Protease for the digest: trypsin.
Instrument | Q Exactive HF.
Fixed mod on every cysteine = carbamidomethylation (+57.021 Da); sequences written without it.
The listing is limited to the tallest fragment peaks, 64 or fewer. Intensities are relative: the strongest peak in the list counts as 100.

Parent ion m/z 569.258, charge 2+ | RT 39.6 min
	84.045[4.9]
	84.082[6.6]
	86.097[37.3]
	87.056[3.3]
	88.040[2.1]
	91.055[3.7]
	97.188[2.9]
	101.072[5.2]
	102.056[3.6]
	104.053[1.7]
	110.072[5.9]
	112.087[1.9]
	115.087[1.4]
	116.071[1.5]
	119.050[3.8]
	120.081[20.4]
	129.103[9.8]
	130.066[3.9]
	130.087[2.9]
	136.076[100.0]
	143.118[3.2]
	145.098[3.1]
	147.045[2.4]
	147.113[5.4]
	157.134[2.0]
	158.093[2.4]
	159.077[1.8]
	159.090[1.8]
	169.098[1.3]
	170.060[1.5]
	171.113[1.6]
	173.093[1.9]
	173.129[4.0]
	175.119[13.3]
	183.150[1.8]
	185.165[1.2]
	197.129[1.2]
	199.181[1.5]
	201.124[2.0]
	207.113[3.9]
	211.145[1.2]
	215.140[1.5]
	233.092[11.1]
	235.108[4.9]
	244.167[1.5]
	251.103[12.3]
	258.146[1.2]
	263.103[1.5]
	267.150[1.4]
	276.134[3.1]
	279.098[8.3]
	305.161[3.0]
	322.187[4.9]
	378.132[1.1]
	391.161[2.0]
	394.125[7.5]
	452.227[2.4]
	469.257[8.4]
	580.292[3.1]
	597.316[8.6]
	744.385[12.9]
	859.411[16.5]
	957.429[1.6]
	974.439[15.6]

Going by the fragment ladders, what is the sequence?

The precursor appears at m/z 569.258 with charge 2+; its neutral mass is 1136.501 Da.

y series | from C-terminus | start H2O + H+ (19.018):
y1 175.119: +156.101 = R
y2 322.187: +147.068 = F
y3 469.257: +147.070 = F
y4 597.316: +128.059 = Q
y5 744.385: +147.069 = F
y6 859.411: +115.026 = D
y7 974.439: +115.028 = D
Difference between MH+ and the last y ion: 163.07 = Y

We read the b series from the N-terminus, starting from a proton (1.007):
b2 279.098: +278.091 = perhaps D + Y, or F + M, or M + M(+15.99) (order unknown)
b3 394.125: +115.027 = D

The spectrum is assigned to YDDFQFFR, calculated mass 1136.493 Da.

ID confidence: 0.99
Fragment assignments:
| m/z | ion |
|---|---|
| 175.119 | y1 |
| 322.187 | y2 |
| 469.257 | y3 |
| 597.316 | y4 |
| 744.385 | y5 |
| 859.411 | y6 |
| 974.439 | y7 |
| 279.098 | b2 |
| 394.125 | b3 |
| 158.093 | y1-NH3 |
| 305.161 | y2-NH3 |
| 452.227 | y3-NH3 |
| 580.292 | y4-NH3 |
| 251.103 | a2 |
| 235.108 | int DF-CO |
| 263.103 | int DF |
| 276.134 | int FQ |
| 378.132 | int DDF |
| 391.161 | int DFQ |
| 84.045 | immonium Q-NH3 |
| 88.040 | immonium D |
| 101.072 | immonium Q |
| 112.087 | immonium R-NH3 |
| 120.081 | immonium F |
| 136.076 | immonium Y |